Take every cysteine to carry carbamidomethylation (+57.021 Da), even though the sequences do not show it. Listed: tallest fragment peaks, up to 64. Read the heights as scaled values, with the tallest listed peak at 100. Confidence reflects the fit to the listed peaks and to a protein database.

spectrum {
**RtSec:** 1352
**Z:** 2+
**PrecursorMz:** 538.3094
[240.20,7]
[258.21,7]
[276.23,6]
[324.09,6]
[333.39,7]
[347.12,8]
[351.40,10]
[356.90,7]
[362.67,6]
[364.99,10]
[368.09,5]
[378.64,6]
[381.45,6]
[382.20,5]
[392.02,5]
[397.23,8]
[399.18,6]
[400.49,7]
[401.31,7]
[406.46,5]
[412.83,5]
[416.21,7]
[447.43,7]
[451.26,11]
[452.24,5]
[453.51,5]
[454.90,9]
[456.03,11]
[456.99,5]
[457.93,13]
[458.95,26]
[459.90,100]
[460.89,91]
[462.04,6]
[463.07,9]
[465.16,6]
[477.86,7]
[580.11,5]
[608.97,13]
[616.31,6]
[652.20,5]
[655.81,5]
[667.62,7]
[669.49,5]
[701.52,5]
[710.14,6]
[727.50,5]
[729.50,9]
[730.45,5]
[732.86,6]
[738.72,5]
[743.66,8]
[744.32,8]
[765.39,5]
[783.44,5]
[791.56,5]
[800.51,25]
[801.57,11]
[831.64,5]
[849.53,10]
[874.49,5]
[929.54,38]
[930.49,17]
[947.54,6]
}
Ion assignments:
m/z 276.23: y2
m/z 347.12: y3
m/z 947.54: y8
m/z 616.31: b5
m/z 729.50: b6
m/z 800.51: b7
m/z 929.54: b8
m/z 783.44: b7-NH3
m/z 730.45: b6 13C
m/z 801.57: b7 13C
Sequence: KRTETLAEK - 99%
Mass error: +0.9 ppm
Cleavages seen: 5 of 8
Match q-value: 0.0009
Protein: Fused isobutyryl-CoA mutase (icmF, A0A162G9V9)
Position in protein: 449-457
Observed mass: 1074.604 Da

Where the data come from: Sample details: organism: Bdellovibrio bacteriovorus; material: cells; extract: sucrose gradient top fraction (soluble cytosolic proteins); method: LTQ Orbitrap Velos, CID, 120 min stepped gradient. Proteolysis was carried out with trypsin. The spectra were recorded with CID fragmentation. Expect fragment mass errors of up to 0.5 m/z.